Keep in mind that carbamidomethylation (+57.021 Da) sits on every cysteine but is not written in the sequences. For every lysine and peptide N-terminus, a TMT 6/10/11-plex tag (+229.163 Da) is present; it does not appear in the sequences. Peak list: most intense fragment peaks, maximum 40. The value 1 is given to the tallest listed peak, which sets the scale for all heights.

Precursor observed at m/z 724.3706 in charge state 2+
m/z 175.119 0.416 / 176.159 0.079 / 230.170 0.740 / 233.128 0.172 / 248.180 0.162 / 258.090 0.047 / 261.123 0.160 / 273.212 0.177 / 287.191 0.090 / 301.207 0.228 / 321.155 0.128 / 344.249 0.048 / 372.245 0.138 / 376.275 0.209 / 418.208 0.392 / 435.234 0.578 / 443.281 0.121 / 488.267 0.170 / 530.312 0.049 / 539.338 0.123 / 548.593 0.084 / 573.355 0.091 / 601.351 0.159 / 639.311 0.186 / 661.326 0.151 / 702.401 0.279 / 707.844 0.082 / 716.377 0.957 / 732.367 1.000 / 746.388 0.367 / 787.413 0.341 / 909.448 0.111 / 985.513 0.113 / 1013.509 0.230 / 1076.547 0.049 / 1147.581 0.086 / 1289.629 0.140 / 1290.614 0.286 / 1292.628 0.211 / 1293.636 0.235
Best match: GSNLDAPEPYR
Confidence: firm, 99%
Modifications: only the fixed ones
Formula: C60[13C]4H99N16[15N]O21
Calculated mass: 1446.7306 Da
Precursor mass error: -2.7 ppm
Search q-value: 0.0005
Order taken from the database: S2-N3, P7-E8, P9-Y10
Peak annotations: 175.119 (y1); 435.234 (y3); 661.326 (y5); 732.367 (y6); 287.191 (b1); 488.267 (b3); 601.351 (b4); 716.377 (b5); 787.413 (b6); 1013.509 (b8); 321.155 (y2-NH3); 418.208 (y3-NH3); 573.355 (a4); 985.513 (a8); 233.128 (internal PY-CO); 261.123 (internal PY); 230.170 (intact tag)
Probably mixed in: AAASTDYYK (2+), giving 372.245 (b2); 376.275 (y1); 443.281 (b3); 530.312 (b4); 539.338 (y2); 702.401 (y3); 746.388 (b6); 909.448 (b7); 1076.547 (y7); 1147.581 (y8)

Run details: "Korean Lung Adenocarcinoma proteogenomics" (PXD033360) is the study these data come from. The sample was sourced from Homo sapiens. Sample details: material: lung tissue; clinical group: never-smoker lung adenocarcinoma without EGFR or ALK alteration; extract: tryptic peptides, high-pH reversed-phase fraction, global proteome; fraction: 12. Digestion: trypsin. Instrument: Q Exactive (fragmentation by HCD).